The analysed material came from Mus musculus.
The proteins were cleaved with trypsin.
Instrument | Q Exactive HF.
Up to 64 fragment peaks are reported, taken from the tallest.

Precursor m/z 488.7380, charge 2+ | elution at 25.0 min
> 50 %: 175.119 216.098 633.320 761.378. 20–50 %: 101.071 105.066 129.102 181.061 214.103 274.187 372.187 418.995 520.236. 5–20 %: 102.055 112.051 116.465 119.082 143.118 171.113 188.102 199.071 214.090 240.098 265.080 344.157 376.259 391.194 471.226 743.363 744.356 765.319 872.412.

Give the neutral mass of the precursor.
The calculation (m/z − 1.00728) × 2 returns 975.461 Da.

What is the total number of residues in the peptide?
It contains 8 residues.

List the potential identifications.
  SQQLESER (99%)

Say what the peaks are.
{"imm Q": 101.071, "imm E": 102.055, "y1": 175.119, "a2": 188.102, "b2-NH3": 199.071, "b2": 216.098, "b3": 344.157, "y6-H2O 2+": 372.187, "y3": 391.194, "y4": 520.236, "y5": 633.320, "y6-H2O": 743.363, "y6-NH3": 744.356, "y6": 761.378, "y7-NH3": 872.412}